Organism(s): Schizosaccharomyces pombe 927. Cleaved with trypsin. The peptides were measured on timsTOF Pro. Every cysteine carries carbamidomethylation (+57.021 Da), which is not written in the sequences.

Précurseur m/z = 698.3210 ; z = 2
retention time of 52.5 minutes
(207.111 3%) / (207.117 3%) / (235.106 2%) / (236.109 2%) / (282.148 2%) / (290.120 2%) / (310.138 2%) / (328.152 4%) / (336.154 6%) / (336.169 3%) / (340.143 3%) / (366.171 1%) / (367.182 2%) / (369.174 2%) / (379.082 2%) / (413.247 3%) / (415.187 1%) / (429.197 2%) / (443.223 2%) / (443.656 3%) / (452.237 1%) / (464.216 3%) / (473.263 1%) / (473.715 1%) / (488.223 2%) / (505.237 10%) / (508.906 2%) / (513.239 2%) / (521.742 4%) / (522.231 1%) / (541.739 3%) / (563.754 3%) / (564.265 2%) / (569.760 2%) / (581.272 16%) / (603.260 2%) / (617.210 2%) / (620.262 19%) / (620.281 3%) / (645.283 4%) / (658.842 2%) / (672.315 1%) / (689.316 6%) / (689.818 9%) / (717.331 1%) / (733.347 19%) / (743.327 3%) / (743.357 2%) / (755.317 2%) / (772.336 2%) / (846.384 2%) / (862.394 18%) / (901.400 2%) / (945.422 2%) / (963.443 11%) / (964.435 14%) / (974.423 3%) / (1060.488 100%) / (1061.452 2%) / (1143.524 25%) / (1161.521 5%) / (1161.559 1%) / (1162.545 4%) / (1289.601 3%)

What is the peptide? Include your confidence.
SFTPTEIDSENR [high, 99%]

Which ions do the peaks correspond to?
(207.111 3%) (a2) / (207.117 3%) (?) / (235.106 2%) (b2) / (236.109 2%) (?) / (282.148 2%) (?) / (290.120 2%) (?) / (310.138 2%) (int(PTE-H2O)) / (328.152 4%) (int(PTE)) / (336.154 6%) (b3) / (336.169 3%) (?) / (340.143 3%) (?) / (366.171 1%) (?) / (367.182 2%) (y6 2+) / (369.174 2%) (?) / (379.082 2%) (?) / (413.247 3%) (?) / (415.187 1%) (?) / (429.197 2%) (int(TPTE)) / (443.223 2%) (?) / (443.656 3%) (?) / (452.237 1%) (?) / (464.216 3%) (?) / (473.263 1%) (?) / (473.715 1%) (y8-NH3 2+) / (488.223 2%) (?) / (505.237 10%) (y4) / (508.906 2%) (?) / (513.239 2%) (?) / (521.742 4%) (y9-H2O 2+) / (522.231 1%) (y9-NH3 2+) / (541.739 3%) (?) / (563.754 3%) (?) / (564.265 2%) (?) / (569.760 2%) (?) / (581.272 16%) (y10 2+) / (603.260 2%) (?) / (617.210 2%) (?) / (620.262 19%) (y5) / (620.281 3%) (?) / (645.283 4%) (b6-H2O) / (658.842 2%) (?) / (672.315 1%) (?) / (689.316 6%) (p-H2O 2+) / (689.818 9%) (p-NH3 2+) / (717.331 1%) (?) / (733.347 19%) (y6) / (743.327 3%) (?) / (743.357 2%) (?) / (755.317 2%) (?) / (772.336 2%) (?) / (846.384 2%) (?) / (862.394 18%) (y7) / (901.400 2%) (?) / (945.422 2%) (y8-H2O) / (963.443 11%) (y8) / (964.435 14%) (?) / (974.423 3%) (?) / (1060.488 100%) (y9) / (1061.452 2%) (?) / (1143.524 25%) (y10-H2O) / (1161.521 5%) (y10) / (1161.559 1%) (?) / (1162.545 4%) (?) / (1289.601 3%) (?)

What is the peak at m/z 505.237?
Ion: y4. m/z: 505.237. Corresponds to the last 4 residues (SENR), charge 1+.

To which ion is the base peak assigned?
At m/z 1060.488: y9, corresponding to the last 9 residues (PTEIDSENR), charge 1+.

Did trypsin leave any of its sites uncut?
There are none.